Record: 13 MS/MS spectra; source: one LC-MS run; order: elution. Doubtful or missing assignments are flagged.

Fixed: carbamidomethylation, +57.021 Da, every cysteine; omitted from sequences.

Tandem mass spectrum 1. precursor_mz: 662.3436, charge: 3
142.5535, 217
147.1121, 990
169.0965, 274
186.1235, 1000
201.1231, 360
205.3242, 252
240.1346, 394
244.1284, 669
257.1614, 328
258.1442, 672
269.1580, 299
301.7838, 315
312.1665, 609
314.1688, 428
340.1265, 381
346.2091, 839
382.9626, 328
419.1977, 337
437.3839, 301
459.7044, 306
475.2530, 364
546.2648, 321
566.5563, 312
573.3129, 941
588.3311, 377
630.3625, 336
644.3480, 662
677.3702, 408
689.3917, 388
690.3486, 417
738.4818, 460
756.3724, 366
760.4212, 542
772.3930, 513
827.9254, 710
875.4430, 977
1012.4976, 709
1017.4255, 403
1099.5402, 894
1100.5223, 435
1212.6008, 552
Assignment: GSGKGGTVQLSHDATIEAQK selected as M+1 99%
Fragment annotation:
  147.11 y1
  186.12 internal GK
  201.12 internal TV
  257.16 y2-H2O
  258.14 y2-NH3
  312.17 b4-H2O
  314.17 internal IEA
  340.13 internal SHD
  346.21 y3
  475.25 y4
  588.33 y5
  644.35 b8
  689.39 y6
  760.42 y7
  772.39 b9
  827.93 y16^2
  875.44 y8
  1012.50 y9
  1099.54 y10
  1212.60 y11

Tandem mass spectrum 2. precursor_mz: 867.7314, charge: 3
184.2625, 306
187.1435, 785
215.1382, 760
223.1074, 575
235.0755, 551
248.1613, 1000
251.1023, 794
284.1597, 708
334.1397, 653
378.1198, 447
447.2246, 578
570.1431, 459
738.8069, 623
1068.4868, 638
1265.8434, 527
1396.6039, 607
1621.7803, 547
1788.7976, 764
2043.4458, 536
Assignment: ITSYISM(ox)YTGATEVCTDKEADTK selected as M+1 60%
Fragment annotation:
  187.14 a2
  215.14 b2
  223.11 internal SY-CO
  235.08 internal SM(ox)
  248.16 y2
  251.10 internal SY
  284.16 b3-H2O
  447.22 b4-H2O
  1068.49 y19^2
  1396.60 y12
  1788.80 y16

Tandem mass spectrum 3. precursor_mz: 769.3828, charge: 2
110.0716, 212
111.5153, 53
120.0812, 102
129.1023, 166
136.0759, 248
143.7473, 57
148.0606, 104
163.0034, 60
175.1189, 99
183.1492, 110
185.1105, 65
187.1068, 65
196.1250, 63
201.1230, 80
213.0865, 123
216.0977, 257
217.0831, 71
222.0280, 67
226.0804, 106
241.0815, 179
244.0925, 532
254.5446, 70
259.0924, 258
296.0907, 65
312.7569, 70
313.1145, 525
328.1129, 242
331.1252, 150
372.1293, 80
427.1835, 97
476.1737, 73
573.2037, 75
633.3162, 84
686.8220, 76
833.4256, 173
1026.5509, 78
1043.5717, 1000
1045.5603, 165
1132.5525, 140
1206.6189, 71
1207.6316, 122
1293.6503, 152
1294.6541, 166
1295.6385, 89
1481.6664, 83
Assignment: NESYPLSIEISER selected as M+1 99%
Fragment annotation:
  136.08 immonium Y
  175.12 y1
  201.12 internal LS
  216.10 a2
  217.08 internal ES
  226.08 b2-H2O
  244.09 b2
  313.11 b3-H2O
  331.13 b3
  476.17 b4-H2O
  633.32 y5
  833.43 y7
  1026.55 y9-NH3
  1043.57 y9
  1206.62 y10
  1207.63 y10 13C
  1293.65 y11
  1294.65 y11 13C

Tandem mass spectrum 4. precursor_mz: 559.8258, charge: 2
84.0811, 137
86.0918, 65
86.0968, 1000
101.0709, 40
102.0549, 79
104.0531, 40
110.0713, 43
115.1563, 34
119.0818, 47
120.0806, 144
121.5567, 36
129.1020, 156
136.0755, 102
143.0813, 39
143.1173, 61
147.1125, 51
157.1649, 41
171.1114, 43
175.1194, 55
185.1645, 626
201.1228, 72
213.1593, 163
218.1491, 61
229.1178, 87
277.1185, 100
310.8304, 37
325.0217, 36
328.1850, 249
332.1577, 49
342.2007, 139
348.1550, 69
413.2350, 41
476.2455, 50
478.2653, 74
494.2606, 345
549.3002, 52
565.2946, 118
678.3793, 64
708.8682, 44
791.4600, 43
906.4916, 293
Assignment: VIDLLAP(ox)YAK 75%
Fragment annotation:
  84.08 immonium K-NH3
  86.10 immonium L/I
  129.10 y1-H2O
  136.08 immonium Y
  147.11 y1
  185.16 a2
  201.12 y2-NH3
  213.16 b2
  218.15 y2
  229.12 internal ID
  277.12 internal P(ox)Y
  328.19 b3
  342.20 internal IDL
  348.16 internal AP(ox)Y
  413.24 internal DLLA
  476.25 y4-H2O
  494.26 y4
  565.29 y5
  678.38 y6
  791.46 y7
  906.49 y8

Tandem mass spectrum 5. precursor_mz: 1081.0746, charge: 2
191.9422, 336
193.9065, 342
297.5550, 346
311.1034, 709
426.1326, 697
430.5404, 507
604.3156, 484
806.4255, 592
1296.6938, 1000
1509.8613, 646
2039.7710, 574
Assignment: M(ox)YDIIVIGGGPAGLAAAVEAQK selected as M+1 60%
Fragment annotation:
  311.10 b2
  426.13 b3
  1296.69 y15

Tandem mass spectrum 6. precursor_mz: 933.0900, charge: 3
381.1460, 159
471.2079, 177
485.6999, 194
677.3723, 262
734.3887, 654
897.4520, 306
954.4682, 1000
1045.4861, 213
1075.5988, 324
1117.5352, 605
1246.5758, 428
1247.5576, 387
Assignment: GQGPTFAN(deam)SLFEDNAEYGYGMLQGTK selected as M+1 25%; GQGPTFANSLFEDN(deam)AEYGYGMLQGTK selected as M+1 20%; GQGPTFANSLFEDNAEYGYGMLQGTK selected as M+2 10%; GQ(deam)GPTFANSLFEDNAEYGYGMLQGTK selected as M+1 5%
Either deamidation, or the instrument picked a heavier isotope.
Fragment annotation (best match):
  677.37 y6
  734.39 y7
  897.45 y8
  954.47 y9
  1117.54 y10
  1246.58 y11

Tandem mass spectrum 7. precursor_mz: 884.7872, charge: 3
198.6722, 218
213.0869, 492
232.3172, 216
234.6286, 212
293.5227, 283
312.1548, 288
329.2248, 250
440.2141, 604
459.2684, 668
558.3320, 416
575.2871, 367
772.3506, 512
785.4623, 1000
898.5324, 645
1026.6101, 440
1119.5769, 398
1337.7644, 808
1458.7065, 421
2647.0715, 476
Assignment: AGIGM(ox)VSGFTDVYPDVQILNVGVQR selected as M+1 90%
Fragment annotation:
  213.09 internal PD
  312.15 internal PDV
  440.21 internal PDVQ
  459.27 y4
  558.33 y5
  785.46 y7
  898.53 y8
  1026.61 y9
  1337.76 y12

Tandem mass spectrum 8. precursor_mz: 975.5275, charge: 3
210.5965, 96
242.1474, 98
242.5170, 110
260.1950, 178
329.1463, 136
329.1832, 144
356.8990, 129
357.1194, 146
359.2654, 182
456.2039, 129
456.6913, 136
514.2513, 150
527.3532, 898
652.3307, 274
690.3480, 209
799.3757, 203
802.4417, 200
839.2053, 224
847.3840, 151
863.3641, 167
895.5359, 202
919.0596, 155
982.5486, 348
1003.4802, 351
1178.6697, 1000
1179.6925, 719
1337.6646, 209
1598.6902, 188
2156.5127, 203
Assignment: FTAEQLAQNPAFTVNLPVSGPVDPAVIK selected as M+1 90%
Fragment annotation:
  242.15 internal QL
  260.20 y2
  329.15 internal AEQ
  359.27 y3
  527.35 y5
  690.35 b6
  895.54 y9
  982.55 y10
  1003.48 b9
  1178.67 y12

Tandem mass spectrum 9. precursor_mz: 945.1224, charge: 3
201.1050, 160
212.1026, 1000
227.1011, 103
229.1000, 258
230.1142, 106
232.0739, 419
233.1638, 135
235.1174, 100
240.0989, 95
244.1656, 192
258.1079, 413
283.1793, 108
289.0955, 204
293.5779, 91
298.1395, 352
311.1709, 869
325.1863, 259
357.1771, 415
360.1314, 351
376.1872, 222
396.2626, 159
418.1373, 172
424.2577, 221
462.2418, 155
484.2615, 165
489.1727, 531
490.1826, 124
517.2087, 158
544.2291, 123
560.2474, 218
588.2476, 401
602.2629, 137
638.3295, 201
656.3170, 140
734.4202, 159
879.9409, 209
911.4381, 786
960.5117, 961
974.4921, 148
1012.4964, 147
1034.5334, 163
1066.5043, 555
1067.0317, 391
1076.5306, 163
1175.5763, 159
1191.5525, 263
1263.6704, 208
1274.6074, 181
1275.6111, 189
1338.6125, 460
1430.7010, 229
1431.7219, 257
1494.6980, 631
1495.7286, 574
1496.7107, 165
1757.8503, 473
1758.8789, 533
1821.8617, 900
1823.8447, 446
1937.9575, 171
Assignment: ACQEVLPNVPMVGVFDTAFHQTM(ox)PK selected as M+1 80%; ACQEVLPNVPMVGVFDTAFH(ox)QTMPK selected as M+1 5%
The fragments leave the site open.
Fragment annotation (best match):
  232.07 b2
  244.17 y2
  311.17 internal PNV
  325.19 internal LPN
  357.18 internal QEV
  360.13 b3
  418.14 internal CQE
  424.26 internal VLPN
  484.26 internal PMVGV
  489.17 b4
  517.21 internal CQEV
  560.25 a5
  588.25 b5
  638.33 internal PNVPMV
  911.44 y16^2
  1066.50 y19^2
  1076.53 y9
  1191.55 y10
  1274.61 y11-CH4SO
  1275.61 y11-CH4SO 13C
  1338.61 y11
  1430.70 y13-CH4SO
  1494.70 y13
  1821.86 y16

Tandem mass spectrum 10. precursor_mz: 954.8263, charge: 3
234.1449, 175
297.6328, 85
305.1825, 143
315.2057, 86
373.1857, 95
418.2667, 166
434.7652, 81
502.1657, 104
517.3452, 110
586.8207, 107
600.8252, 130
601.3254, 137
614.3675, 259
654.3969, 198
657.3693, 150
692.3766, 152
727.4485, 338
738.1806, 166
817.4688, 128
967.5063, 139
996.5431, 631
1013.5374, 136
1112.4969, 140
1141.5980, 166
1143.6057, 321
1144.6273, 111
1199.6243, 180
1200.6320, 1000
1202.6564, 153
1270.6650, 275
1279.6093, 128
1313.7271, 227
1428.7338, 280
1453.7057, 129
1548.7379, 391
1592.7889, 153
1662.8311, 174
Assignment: KSVWIIGGDGWAYDIGFGGLDHVLASK selected as M+1 99%
Fragment annotation:
  234.14 y2
  305.18 y3
  315.21 b3
  373.19 internal SVW
  418.27 y4
  600.83 y12^2
  601.33 y12^2 13C
  614.37 b5
  654.40 y6
  657.37 y13^2
  727.45 b6
  996.54 y10
  1013.54 b10
  1143.61 y11
  1199.62 b11
  1200.63 y12
  1270.67 b12
  1313.73 y13
  1428.73 y14
  1548.74 b14
  1662.83 y16

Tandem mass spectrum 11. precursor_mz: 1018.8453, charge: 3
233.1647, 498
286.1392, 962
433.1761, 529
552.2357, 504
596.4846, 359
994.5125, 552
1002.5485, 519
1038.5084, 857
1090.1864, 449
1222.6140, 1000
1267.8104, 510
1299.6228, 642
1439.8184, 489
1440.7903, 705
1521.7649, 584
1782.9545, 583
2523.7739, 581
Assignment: DLGM(ox)IAATYGYVYVAQVAIGADKNQFMK selected as M+1 55%
Fragment annotation:
  286.14 b3
  433.18 b4
  1038.51 y9
  1222.61 y11
  1782.95 y16

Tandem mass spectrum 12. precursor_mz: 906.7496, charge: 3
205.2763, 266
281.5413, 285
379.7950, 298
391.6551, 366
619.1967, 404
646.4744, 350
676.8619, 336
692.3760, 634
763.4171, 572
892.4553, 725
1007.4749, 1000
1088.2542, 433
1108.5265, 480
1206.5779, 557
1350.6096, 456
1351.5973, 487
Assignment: SAVDHFGFVFVCDDLDEAFELAGR selected as M+2 90%
Fragment annotation:
  692.38 y6
  763.42 y7
  892.46 y8
  1007.47 y9
  1206.58 b11
  1350.61 y12

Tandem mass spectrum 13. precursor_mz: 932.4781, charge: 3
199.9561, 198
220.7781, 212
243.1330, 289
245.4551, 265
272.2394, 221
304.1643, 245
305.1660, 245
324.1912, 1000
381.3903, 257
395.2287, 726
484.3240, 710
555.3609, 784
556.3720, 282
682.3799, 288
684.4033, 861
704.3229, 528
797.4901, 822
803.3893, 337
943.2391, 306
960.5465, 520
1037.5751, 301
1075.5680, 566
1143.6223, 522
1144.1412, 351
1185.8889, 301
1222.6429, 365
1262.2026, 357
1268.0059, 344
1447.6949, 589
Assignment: TGGIGAEIAASVIESDTFDYLEAPIVR selected as M+1 90%
Fragment annotation:
  484.32 y4
  555.36 y5
  684.40 y6
  797.49 y7
  960.55 y8
  1075.57 y9
  1222.64 y10

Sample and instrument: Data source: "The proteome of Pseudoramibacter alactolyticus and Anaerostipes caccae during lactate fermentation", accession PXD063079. Organisms in this study: Anaerostipes caccae and Pseudoramibacter alactolyticus. Mid-exponential cell pellets lysed by bead beating in deoxycholate/B-PER, TCA precipitation, reduction/alkylation, trypsin digestion, C18 tip cleanup; label-free nanoLC-MS/MS on Q Exactive, C18, positive mode, Top10 DDA. Sample conditions: material: cells; time: mid-exponential phase. Enzyme used for proteolysis: trypsin. The spectra come from Q Exactive, and fragmentation was by HCD.